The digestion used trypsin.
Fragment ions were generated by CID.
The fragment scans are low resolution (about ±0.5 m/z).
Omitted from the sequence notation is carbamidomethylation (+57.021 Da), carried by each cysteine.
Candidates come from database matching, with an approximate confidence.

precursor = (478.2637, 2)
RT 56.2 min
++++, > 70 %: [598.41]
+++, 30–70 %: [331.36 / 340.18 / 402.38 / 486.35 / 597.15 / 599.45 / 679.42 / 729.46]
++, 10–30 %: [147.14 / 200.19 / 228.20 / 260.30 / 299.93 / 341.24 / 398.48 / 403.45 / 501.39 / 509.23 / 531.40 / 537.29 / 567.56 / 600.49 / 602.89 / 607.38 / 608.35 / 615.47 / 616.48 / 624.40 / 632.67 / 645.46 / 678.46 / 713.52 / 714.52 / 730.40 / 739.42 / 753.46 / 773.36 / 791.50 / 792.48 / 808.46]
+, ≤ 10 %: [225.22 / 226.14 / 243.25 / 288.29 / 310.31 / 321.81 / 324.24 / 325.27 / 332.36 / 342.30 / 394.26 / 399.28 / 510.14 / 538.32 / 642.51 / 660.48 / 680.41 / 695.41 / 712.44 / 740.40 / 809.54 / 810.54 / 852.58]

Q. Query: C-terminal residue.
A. Lysine, symbol K.

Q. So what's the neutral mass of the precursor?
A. Mass (neutral) 954.513 Da, computed as (m/z − 1.00728) × 2.

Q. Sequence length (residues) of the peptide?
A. Peptide length = 9 residues.

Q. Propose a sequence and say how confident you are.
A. QNDPVAALK
How sure: firm

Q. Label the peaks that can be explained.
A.
- y1, 147.14
- b2-H2O, 225.22
- b2-NH3, 226.14
- y2, 260.30
- y6++, 299.93
- y3, 331.36
- b3-H2O, 340.18
- y4, 402.38
- y4 13C, 403.45
- y5, 501.39
- b5-NH3, 537.29
- b5-NH3 13C, 538.32
- y6, 598.41
- y6 13C, 599.45
- b6-H2O, 607.38
- b6-NH3, 608.35
- b7-H2O, 678.46
- b7-NH3, 679.42
- b7-NH3 13C, 680.41
- y7, 713.52
- y7 13C, 714.52
- b8-H2O, 791.50

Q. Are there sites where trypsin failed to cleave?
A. None.